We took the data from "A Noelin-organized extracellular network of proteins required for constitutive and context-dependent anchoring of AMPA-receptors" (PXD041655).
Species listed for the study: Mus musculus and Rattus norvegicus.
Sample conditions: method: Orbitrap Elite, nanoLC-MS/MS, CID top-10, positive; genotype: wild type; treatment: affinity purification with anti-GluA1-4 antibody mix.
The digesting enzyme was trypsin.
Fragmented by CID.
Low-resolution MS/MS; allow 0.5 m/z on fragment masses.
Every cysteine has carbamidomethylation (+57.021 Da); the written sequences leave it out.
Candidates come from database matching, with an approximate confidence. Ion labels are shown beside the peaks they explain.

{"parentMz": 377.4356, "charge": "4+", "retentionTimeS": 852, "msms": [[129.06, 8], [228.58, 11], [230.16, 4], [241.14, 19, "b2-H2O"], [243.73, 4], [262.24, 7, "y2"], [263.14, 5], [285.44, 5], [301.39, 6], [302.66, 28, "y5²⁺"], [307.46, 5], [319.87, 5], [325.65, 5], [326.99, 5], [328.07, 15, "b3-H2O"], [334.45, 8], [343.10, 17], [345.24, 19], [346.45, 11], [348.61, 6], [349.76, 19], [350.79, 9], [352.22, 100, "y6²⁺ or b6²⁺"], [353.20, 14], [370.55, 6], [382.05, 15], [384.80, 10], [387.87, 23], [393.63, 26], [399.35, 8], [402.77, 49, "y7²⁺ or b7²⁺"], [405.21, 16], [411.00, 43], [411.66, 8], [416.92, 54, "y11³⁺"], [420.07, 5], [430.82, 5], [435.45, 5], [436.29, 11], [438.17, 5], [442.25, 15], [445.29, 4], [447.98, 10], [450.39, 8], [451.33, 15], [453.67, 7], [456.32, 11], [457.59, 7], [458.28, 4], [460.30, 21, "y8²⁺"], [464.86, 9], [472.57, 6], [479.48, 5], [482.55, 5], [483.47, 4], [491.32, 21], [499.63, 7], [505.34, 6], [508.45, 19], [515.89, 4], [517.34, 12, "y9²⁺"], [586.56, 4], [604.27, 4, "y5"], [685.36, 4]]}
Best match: EESKNDTVDKVDK (0.99)
Modified residues: none
Chemical formula: C61H103N17O27
Monoisotopic mass: 1505.7209 Da
Precursor mass error: -5.1 ppm
Share of listed intensity explained: 37%
Protein: Ral GTPase-activating protein subunit alpha-1 (Ralgapa1, Q6GYP7)
Protein positions: 347-359
Protein's organism: Mus musculus
Precursor neutral mass: 1505.713 Da
Order not shown by the fragments: S3-K4, D6-V8, D9-V11, D12-K13